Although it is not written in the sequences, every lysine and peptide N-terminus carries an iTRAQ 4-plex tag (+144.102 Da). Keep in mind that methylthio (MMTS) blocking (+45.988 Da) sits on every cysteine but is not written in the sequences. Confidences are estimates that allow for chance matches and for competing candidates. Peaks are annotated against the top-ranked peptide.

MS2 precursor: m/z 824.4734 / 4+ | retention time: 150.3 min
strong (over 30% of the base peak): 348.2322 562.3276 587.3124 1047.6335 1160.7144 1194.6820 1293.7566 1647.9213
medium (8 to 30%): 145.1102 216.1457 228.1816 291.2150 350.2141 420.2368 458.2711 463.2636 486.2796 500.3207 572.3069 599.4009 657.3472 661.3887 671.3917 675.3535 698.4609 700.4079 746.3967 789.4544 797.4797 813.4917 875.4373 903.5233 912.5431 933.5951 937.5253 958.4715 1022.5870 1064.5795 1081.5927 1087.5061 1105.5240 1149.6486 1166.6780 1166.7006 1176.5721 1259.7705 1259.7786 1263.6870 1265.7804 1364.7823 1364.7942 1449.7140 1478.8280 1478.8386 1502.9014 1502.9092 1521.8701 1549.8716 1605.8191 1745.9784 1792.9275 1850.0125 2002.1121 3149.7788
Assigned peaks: y1 at 291.22; y2 at 348.23; y3 at 463.26; y4 at 562.33; y5 at 661.39; y6 at 933.60; y7 at 1047.63; y8 at 1160.71; y9 at 1259.78; y12 at 1502.91; y15 at 1745.98; y18 at 2002.11; y24+++ at 903.52; b1 at 216.15; b3 at 458.27; b4 at 587.31; b8 at 1081.59; b9 at 1194.68; b10 at 1293.76; b11 at 1364.79; b12 at 1478.84; b13 at 1549.87; b16 at 1792.93; b8-NH3 at 1064.58; a9 at 1166.70; a13 at 1521.87; prec++ at 1647.92; internal-VLNK at 599.40; whole tag at 145.11
Possible peptides:
1. AIEEPLRQIVANAGGEGSVVLNKVVDGK, 0.99
Chemical formula: C136[13C]9H248N39[15N]3O44 | Intensity explained: 58% | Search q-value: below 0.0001 | Neutral mass: 3293.864 Da
Further peaks fit a co-eluting peptide: GFAPSAAETEALLNL (2+, m/z 824.43): b3 at 420.24; b6 at 675.35; b8 at 875.44; b10 at 1105.52

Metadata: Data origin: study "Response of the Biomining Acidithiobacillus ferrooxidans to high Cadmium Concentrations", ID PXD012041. The sample comes from Acidithiobacillus ferrooxidans ATCC 53993. Recorded for this sample: strain: ATCC 53993; material: cells; itraq mix: control (114), adapted to 100 mM CdSO4 (115), 60 min shock in 75 mM CdSO4 (116). Digestion enzyme: trypsin. The measurements were made on TripleTOF 5600.